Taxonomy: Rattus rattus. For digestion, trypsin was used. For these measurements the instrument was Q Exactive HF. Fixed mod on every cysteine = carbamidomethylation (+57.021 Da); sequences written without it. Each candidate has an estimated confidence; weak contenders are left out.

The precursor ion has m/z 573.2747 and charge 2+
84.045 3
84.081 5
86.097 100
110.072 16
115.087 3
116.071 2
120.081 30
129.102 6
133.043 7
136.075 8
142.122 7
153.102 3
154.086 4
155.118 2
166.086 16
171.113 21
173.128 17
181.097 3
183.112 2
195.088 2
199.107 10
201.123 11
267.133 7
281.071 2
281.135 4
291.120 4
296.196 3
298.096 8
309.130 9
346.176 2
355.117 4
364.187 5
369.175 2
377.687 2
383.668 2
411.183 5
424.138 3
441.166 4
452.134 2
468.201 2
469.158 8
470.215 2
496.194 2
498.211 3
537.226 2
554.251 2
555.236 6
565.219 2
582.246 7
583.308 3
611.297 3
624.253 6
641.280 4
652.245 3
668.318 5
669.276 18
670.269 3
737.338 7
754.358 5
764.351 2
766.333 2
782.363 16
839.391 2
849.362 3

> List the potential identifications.
ISLCHGNPTF, firm

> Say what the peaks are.
86.097,immonium L/I
120.081,immonium F
171.113,int PT-CO
173.128,a2
782.363,b7
110.072,immonium H
166.086,y1
201.123,b2
199.107,int PT
309.130,int HGN
298.096,int CH
469.158,int CHGN
267.133,y2
133.043,immonium C(cam)
364.187,y3
668.318,b6
411.183,int LCH
355.117,int CHG
611.297,b5
181.097,int PT-H2O
498.211,int SLCH
296.196,b3-H2O
183.112,b2-H2O
468.201,int LCHG
195.088,int HG
764.351,b7-H2O
346.176,y3-H2O

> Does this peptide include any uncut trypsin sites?
No.

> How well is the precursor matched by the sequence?
The deviation from the calculated m/z of 573.2740 is +1.1 ppm.

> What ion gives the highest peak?
Peak at m/z 86.097, assigned immonium L/I: the immonium ion of leucine or isoleucine.